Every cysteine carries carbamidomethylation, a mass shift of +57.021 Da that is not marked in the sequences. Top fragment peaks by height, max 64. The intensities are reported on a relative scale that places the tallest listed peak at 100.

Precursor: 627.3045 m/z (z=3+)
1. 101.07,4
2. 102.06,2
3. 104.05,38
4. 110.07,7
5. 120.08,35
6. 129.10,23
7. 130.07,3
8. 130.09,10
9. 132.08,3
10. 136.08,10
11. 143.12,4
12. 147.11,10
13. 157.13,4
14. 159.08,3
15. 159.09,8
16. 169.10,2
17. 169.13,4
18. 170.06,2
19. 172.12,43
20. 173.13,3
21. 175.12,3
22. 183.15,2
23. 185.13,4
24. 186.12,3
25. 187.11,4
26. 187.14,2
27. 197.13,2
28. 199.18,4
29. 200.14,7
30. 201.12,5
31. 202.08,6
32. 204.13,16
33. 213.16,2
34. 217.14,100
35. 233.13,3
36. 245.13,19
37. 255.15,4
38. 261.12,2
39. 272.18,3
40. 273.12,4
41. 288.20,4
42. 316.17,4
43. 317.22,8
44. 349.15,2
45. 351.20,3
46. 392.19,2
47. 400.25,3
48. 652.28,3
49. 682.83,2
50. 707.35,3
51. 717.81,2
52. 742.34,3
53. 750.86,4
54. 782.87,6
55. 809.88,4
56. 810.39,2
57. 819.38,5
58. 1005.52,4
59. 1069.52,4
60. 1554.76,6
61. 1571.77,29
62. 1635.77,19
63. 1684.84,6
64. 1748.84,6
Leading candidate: MLASNFFAQAEALM(+15.99)LGK and a sodium ion in place of a proton (+21.982 Da), position not fixed by the fragments
ID confidence: uncertain
Explained peaks: {"imm(Q)": 101.07, "imm(M)": 104.05, "imm(F)": 120.08, "y1-H2O": 129.10, "y1-NH3": 130.09, "y1": 147.11, "internal LA-CO": 157.13, "internal AS": 159.08, "internal LA": 185.13, "y2-H2O": 186.12, "y2-NH3": 187.11, "internal SN": 202.08, "y2": 204.13, "a2": 217.14, "internal LM(+15.99)-CO": 233.13, "b2": 245.13, "internal LM(+15.99)": 261.12, "internal ASN": 273.12, "b3": 316.17, "y3": 317.22, "internal SNF": 349.15, "y4-CH4SO": 400.25, "y14^2+": 782.87, "y15-NH3^2+": 809.88, "y10": 1069.52, "y15-CH4SO": 1571.77, "y15": 1635.77, "y16": 1748.84}

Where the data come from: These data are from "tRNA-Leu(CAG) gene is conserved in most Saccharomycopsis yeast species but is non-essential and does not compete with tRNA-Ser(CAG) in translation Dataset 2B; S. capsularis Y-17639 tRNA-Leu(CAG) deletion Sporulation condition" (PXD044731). Organism: Saccharomycopsis capsularis. Cells scraped from YM agar after 24 days; Preomics iST lysis, LysC/trypsin digestion, optional iST fractionation; C18 nanoLC (60 or 180 min gradient) on Q Exactive, data-dependent top-12 HCD. The sample: strain: NRRL Y-17639; genotype: tRNA-Leu(CAG) deletion; material: cells; treatment: sporulation condition; medium: YM agar; time: 24 days at 25 °C. Proteins were cut into peptides with trypsin. Recorded on Q Exactive. The software merged each recognised isotope cluster into one peak at charge 1.